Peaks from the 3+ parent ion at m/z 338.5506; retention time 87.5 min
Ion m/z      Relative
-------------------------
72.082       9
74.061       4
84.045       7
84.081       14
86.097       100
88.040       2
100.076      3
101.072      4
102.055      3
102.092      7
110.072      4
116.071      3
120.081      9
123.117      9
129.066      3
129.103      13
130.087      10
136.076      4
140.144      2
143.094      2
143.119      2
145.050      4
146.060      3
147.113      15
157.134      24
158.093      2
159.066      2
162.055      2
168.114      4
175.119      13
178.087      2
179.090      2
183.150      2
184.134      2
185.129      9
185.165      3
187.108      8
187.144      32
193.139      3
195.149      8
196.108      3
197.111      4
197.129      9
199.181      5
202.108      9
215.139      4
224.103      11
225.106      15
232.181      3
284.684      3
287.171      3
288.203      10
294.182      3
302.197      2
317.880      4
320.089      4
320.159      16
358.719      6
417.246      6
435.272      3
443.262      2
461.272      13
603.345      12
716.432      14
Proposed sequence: IAIIK(+58.01)EIR, likely
Peak annotations:
immonium L/I	86.097
a2	157.134
y5	716.432
y1	175.119
y4	603.345
y2	288.203
b2	185.129
immonium E-H2O	84.045
y3	417.246
y5++	358.719
immonium E	102.055
y1-NH3	158.093

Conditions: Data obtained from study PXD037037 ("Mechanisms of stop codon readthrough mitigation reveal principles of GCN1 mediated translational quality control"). Species in the dataset: Caenorhabditis elegans and Homo sapiens. Protein cleavage by trypsin. Fragmentation: HCD; instrument: Q Exactive HF.